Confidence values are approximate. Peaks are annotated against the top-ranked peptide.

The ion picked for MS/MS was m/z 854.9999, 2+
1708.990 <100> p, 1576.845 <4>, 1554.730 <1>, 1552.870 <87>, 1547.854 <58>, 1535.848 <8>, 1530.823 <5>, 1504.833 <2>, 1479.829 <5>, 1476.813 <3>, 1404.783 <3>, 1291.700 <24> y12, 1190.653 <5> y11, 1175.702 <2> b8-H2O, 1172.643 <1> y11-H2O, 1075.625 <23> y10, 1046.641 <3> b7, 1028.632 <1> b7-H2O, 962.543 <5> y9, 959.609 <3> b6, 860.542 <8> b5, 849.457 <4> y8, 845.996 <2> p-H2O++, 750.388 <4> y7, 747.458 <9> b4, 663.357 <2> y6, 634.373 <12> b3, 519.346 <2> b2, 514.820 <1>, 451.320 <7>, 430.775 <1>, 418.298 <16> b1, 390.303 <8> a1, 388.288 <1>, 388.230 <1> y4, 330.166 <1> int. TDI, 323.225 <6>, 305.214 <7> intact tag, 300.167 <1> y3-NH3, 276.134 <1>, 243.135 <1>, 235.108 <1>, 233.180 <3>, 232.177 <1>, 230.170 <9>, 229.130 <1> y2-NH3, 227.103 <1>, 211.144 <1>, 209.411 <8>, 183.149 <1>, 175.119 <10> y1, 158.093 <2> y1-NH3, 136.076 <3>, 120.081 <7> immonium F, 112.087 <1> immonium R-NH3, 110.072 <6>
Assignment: [+304.2071]-ITDIIVSFQAAAR (firm)
Modified residues: a TMTpro tag on the N-terminus
Elemental formula: C71[13C]7H130N18[15N]2O22
Calculated monoisotopic mass: 1707.9844 Da
Precursor mass error: +0.5 ppm
Share of listed intensity explained: 54%
Backbone bonds with an ion: 9 of 12
Protein match: Myosin-10-like isoform X1 (LOC103062396, A0A9F5IRA6)
Position in protein: 797-809
Measured neutral mass: 1707.985 Da

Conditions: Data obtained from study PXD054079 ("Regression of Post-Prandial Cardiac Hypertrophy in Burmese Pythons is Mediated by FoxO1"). Organism(s): Python bivittatus. Sample conditions: material: heart ventricle tissue; mixed: pooled feeding timepoints (TMT multiplex). Cleaved with trypsin. Data acquired on Q Exactive HF-X. The peak lists were processed by MaxQuant, which moves fragments of known charge to their 1+ m/z.